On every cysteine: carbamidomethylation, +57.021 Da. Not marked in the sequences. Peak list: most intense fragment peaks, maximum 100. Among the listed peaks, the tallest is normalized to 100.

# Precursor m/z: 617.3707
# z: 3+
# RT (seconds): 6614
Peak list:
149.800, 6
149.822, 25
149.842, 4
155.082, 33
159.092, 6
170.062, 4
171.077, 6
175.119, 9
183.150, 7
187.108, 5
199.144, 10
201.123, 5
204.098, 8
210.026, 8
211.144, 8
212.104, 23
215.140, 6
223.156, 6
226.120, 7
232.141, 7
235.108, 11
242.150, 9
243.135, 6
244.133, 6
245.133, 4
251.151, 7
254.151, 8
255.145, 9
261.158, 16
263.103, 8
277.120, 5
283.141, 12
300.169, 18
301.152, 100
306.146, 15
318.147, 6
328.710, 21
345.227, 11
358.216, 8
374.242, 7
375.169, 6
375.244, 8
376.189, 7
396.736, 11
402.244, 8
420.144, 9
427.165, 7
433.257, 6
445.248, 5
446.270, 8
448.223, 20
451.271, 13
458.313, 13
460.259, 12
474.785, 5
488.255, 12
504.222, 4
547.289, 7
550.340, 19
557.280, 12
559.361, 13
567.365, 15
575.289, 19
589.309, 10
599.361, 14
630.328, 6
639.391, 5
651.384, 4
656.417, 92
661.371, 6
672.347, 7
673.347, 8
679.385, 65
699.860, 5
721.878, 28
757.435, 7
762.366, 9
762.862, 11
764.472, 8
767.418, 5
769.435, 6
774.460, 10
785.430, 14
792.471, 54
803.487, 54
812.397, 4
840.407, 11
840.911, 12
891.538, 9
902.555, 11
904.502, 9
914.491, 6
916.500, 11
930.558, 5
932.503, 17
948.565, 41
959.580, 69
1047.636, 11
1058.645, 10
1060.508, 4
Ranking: {"HITVVELVGVFPTLIGR": 0.99}
Modifications: none | Chemical formula: C87H144N22O22 | Precursor mass error: +4.2 ppm | Explained intensity: 46% | Bond coverage: 14 of 16 | Protein match: Sushi repeat-containing protein SRPX (SRPX, P78539) | Residues: 373-389 | Order not shown by the fragments: H1-I2, T3-V4
Annotation: 175.119 = y1+, 199.144 = int. VV, 215.140 = int. IT, 223.156 = a2+, 232.141 = y2+, 243.135 = int. EL, 245.133 = int. FP, 251.151 = b2+, 328.710 = y6++, 345.227 = y3+, 396.736 = b7++, 402.244 = y7++, 433.257 = b4-H2O+, 445.248 = int. VFPT, 446.270 = b8++, 451.271 = b4+, 458.313 = y4+, 474.785 = b9++, 550.340 = b5+, 559.361 = y5+, 639.391 = y6-NH3+, 656.417 = y6+, 661.371 = b6-H2O+, 679.385 = b6+, 764.472 = a7+, 774.460 = b7-H2O+, 792.471 = b7+, 803.487 = y7+, 891.538 = b8+, 902.555 = y8+, 930.558 = b9-H2O+, 948.565 = b9+, 959.580 = y9+, 1047.636 = b10+, 1058.645 = y10+

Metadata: organism=Homo sapiens. Digestion: trypsin. Instrument: Orbitrap Fusion Lumos; fragmentation: HCD.